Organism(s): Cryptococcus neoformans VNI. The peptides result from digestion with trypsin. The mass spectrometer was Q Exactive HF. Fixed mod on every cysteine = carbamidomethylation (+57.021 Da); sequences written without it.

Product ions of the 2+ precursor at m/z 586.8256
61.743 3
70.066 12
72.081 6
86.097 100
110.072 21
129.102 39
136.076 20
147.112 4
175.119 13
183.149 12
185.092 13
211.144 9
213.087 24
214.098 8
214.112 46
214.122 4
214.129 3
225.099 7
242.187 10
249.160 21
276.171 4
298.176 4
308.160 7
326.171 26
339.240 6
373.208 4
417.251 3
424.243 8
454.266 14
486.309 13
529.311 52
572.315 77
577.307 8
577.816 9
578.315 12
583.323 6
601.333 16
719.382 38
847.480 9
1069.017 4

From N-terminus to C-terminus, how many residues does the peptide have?
Its length is 10 residues.

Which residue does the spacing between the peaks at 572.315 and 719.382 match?
It works out to 147.067, which fits phenylalanine (F) (residue mass 147.068).

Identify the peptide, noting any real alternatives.
  DPIKFPSVNR (prob. 99%)

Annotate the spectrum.
- imm(P), 70.066
- imm(V), 72.081
- imm(L/I), 86.097
- y1, 175.119
- internal PI-CO, 183.149
- a2, 185.092
- internal PI, 211.144
- b2, 213.087
- internal IK, 242.187
- internal KF, 276.171
- a3, 298.176
- b3-H2O, 308.160
- b3, 326.171
- internal PIK, 339.240
- y7 2+, 424.243
- b4, 454.266
- internal PIKF, 486.309
- y9 2+, 529.311
- y5, 572.315
- precursor-H2O 2+, 577.816
- precursor-NH3 2+, 578.315
- b5-H2O, 583.323
- b5, 601.333
- y6, 719.382
- y7, 847.480

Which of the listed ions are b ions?
b2, b3, b4 and b5.